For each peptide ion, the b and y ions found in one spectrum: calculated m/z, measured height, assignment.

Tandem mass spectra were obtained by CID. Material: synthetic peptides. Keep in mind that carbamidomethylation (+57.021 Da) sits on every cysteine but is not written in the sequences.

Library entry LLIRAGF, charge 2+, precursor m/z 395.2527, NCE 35
> 166.086 30 [y1];
> 223.108 20 [y2];
> 227.175 300 [b2];
> 282.169 20 [y5²⁺];
> 294.145 20 [y3];
> 338.711 20 [y6²⁺];
> 340.259 20 [b3];
> 450.246 70 [y4];
> 496.361 20 [b4];
> 563.330 999 [y5];
> 567.398 10 [b5];
> 624.419 40 [b6];
> 676.414 60 [y6]

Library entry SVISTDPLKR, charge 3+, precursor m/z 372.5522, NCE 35
> 187.108 110 [b2];
> 257.179 10 [y4²⁺];
> 300.192 20 [b3];
> 408.732 120 [y7²⁺];
> 465.274 999 [y8²⁺]

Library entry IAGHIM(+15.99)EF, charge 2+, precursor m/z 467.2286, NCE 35
> 166.086 528 [y1];
> 185.128 172 [b2];
> 242.150 23 [b3];
> 295.129 138 [y2];
> 320.168 57 [b6²⁺];
> 346.657 23 [y5²⁺];
> 379.209 149 [b4];
> 384.689 574 [b7²⁺];
> 410.687 46 [y7²⁺];
> 442.164 184 [y3];
> 492.293 207 [b5];
> 555.248 126 [y4];
> 639.328 792 [b6];
> 692.307 34 [y5];
> 749.329 494 [y6];
> 768.371 999 [b7];
> 820.366 264 [y7]

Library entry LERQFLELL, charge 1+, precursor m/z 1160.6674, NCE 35
> 399.235 100 [b3];
> 527.294 50 [b4];
> 674.362 110 [b5];
> 787.446 160 [b6];
> 916.489 999 [b7];
> 918.541 939 [y7];
> 1029.573 320 [b8];
> 1047.583 929 [y8]

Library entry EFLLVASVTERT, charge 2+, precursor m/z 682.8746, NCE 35
> 276.167 30 [y2];
> 277.118 20 [b2];
> 390.202 60 [b3];
> 405.209 70 [y3];
> 431.735 20 [y8²⁺];
> 488.277 40 [y9²⁺];
> 503.286 80 [b4];
> 506.257 220 [y4];
> 544.819 30 [y10²⁺];
> 602.355 220 [b5];
> 605.325 160 [y5];
> 618.353 60 [y11²⁺];
> 623.346 999 [b11²⁺];
> 673.392 360 [b6];
> 692.357 230 [y6];
> 760.424 60 [b7];
> 763.394 380 [y7];
> 859.492 80 [b8];
> 862.463 190 [y8];
> 960.540 40 [b9];
> 975.547 70 [y9];
> 1088.631 20 [y10];
> 1089.583 20 [b10];
> 1245.684 10 [b11]

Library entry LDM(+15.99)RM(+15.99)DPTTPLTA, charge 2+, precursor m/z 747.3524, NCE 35
> 401.239 460 [y4];
> 502.287 80 [y5];
> 532.255 10 [b4];
> 547.236 30 [b9²⁺];
> 559.779 30 [y10²⁺];
> 595.763 30 [b10²⁺];
> 603.335 20 [y6];
> 633.297 50 [y11²⁺];
> 652.305 420 [b11²⁺];
> 679.290 40 [b5];
> 690.810 50 [y12²⁺];
> 700.388 240 [y7];
> 702.828 549 [b12²⁺];
> 794.317 200 [b6];
> 815.415 20 [y8];
> 891.370 10 [b7];
> 992.418 140 [b8];
> 1093.465 999 [b9];
> 1118.551 20 [y10];
> 1303.602 30 [b11]

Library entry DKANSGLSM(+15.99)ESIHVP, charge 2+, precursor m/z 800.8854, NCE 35
> 686.347 30 [b7];
> 693.820 430 [b13²⁺];
> 743.372 999 [y14²⁺];
> 915.424 20 [y8];
> 1049.457 10 [b10];
> 1249.573 30 [b12]

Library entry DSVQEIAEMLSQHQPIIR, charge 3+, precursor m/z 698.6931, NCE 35
> 302.135 30 [b3];
> 382.232 20 [y6²⁺];
> 430.193 20 [b4];
> 489.778 190 [y8²⁺];
> 498.340 50 [y4];
> 546.320 80 [y9²⁺];
> 559.236 80 [b5];
> 611.840 90 [y10²⁺];
> 626.398 30 [y5];
> 672.320 70 [b6];
> 676.361 210 [y11²⁺];
> 711.880 460 [y12²⁺];
> 743.357 50 [b7];
> 763.457 20 [y6];
> 768.422 440 [y13²⁺];
> 832.943 679 [y14²⁺];
> 872.400 20 [b8];
> 896.972 999 [y15²⁺];
> 946.507 190 [y16²⁺];
> 1003.440 20 [b9];
> 1116.524 50 [b10]